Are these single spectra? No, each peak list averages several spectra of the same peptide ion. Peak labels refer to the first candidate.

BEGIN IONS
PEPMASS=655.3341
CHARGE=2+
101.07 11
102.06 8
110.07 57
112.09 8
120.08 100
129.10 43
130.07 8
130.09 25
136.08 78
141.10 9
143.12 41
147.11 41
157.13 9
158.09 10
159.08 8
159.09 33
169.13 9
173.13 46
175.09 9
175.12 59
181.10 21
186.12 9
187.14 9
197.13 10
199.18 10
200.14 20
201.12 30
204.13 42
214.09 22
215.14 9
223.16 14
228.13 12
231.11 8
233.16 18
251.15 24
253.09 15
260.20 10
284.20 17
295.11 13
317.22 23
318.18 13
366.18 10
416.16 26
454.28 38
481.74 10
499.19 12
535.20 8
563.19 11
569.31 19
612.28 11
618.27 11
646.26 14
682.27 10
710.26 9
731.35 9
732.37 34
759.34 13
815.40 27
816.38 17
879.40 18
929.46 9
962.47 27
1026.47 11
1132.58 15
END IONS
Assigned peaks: imm. F at 120.08; imm. Y at 136.08; imm. H at 110.07; y1-H2O at 129.10; y2 at 204.13; a2 at 143.12; y1 at 147.11; y4 at 454.28; y6 at 732.37; y8-CH4SO at 962.47; y7-CH4SO at 815.40; int(YDH) at 416.16; y1-NH3 at 130.09; int(HL) at 251.15; y3 at 317.22; y5 at 569.31; y7 at 879.40; b3 at 284.20; y10-CH4SO at 1132.58; int(DH) at 253.09; int(HL-CO) at 223.16; int(GLF) at 318.18; int(FM[Oxidation]) at 295.11; y8 at 1026.47; int(M[Oxidation]YDH) at 563.19; int(DHL) at 366.18; b8-CH4SO at 929.46; y2-H2O at 186.12
Best match: IGLFM[Oxidation]YDHLGK (confidence 99%)
Modifications: oxidation on M5
Intensity explained: 60%
Protein: Aerobic glycerol-3-phosphate dehydrogenase (glpD, P13035)
Species: Escherichia coli
Stretches of unproven order: I1-L3

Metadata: The sample analysed here came from Escherichia coli. The experiment used HCD for fragmentation.